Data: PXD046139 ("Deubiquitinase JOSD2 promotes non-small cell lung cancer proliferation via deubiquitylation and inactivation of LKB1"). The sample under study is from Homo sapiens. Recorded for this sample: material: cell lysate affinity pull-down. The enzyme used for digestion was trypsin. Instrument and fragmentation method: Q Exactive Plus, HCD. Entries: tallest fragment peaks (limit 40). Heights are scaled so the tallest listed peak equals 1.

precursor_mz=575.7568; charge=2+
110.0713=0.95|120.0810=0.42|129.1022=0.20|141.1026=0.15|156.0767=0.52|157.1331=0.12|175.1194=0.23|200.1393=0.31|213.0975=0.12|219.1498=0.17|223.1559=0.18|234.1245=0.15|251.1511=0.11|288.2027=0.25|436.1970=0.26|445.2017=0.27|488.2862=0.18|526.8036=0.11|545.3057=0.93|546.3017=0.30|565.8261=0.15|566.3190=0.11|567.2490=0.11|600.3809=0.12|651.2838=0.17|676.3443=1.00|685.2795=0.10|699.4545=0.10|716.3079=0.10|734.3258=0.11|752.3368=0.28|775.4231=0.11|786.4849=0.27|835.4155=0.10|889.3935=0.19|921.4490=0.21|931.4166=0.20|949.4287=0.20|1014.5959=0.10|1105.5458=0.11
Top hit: NFHTFSFGGH
Confidence: 0.99
Next best: nothing close
PTMs: none | Theoretical neutral mass: 1149.4992 Da | Matched intensity: 37% | Taxon: Homo sapiens | Order not shown by the fragments: N1-F2, F5-S6, F7-G8
Peak assignments:
m/z 110.0713: imm. H
m/z 120.0810: imm. F
m/z 156.0767: y_1
m/z 213.0975: y_2
m/z 234.1245: a_2
m/z 436.1970: y_8-H2O^2
m/z 445.2017: y_8^2
m/z 567.2490: prec-NH3^2
m/z 651.2838: y_6
m/z 716.3079: b_6-H2O
m/z 734.3258: b_6
m/z 752.3368: y_7
m/z 889.3935: y_8